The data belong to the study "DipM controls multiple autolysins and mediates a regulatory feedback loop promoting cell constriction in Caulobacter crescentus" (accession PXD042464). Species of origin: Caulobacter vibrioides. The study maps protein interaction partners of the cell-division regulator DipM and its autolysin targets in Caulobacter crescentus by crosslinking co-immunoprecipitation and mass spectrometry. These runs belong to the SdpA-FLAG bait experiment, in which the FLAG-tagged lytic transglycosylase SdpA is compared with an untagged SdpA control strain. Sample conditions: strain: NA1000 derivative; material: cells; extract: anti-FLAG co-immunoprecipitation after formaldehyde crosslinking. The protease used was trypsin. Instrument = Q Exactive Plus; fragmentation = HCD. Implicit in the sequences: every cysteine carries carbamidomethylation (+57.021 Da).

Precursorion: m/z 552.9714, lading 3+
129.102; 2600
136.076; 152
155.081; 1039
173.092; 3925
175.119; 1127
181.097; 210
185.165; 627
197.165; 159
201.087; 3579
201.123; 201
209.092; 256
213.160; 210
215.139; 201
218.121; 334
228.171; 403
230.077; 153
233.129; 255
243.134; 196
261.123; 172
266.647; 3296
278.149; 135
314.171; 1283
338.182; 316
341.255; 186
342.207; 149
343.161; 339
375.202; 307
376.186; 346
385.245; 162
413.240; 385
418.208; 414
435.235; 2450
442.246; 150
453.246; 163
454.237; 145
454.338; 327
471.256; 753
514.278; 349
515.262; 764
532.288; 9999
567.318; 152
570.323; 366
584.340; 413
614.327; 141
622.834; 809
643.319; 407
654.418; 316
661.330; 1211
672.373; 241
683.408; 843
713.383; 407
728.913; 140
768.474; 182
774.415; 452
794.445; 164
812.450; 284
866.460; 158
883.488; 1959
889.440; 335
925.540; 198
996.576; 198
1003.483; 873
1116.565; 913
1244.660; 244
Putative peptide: AELVKLNDLEPPYR
Reliability: 99%
Modifications: none
Monoisotopic mass: 1655.8883 Da
Protein: Cell division protein DipM (dipM, A0A0H3C9Q9)
Residues: 143-156
Taxon: Caulobacter vibrioides
Assigned peaks: 532.288 [y4] | 173.092 [a2] | 201.087 [b2] | 266.647 [y4++] | 435.235 [y3] | 883.488 [b8] | 314.171 [b3] | 661.330 [y5] | 175.119 [y1] | 1116.565 [y9] | 1003.483 [y8] | 622.834 [y10++] | 515.262 [y4-NH3] | 471.256 [KLND internal] | 185.165 [LV-CO internal] | 774.415 [y6] | 418.208 [y3-NH3] | 643.319 [y5-H2O] | 228.171 [VK internal] | 413.240 [b4] | 514.278 [y4-H2O] | 343.161 [LND internal] | 889.440 [y7] | 218.121 [y3++] | 454.338 [LVKL internal] | 338.182 [y2] | 654.418 [b6] | 233.129 [PY-CO internal] | 1244.660 [y10] | 672.373 [y11++] | 213.160 [LV internal] | 215.139 [EL-CO internal] | 996.576 [b9] | 243.134 [EL internal] | 341.255 [LVK internal] | 261.123 [PY internal] | 385.245 [a4] | 866.460 [b8-NH3] | 230.077 [ND internal] | 136.076 [Y immonium] | 442.246 [b8++] | 614.327 [y10-NH3++] | 728.913 [y12++]